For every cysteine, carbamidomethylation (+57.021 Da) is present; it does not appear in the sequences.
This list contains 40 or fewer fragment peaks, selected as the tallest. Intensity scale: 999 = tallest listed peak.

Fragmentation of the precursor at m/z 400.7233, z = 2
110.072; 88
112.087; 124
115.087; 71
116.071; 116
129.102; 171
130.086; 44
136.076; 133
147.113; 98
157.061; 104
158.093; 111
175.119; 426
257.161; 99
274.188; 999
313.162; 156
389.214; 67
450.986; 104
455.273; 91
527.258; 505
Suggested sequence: no reliable match

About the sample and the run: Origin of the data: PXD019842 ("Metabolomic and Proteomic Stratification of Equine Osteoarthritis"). Origin (species): Equus caballus. Sample conditions: material: synovial fluid; extract: ProteoMiner depleted. Proteins were subjected to digestion with trypsin. What were the spectra measured on? Q Exactive.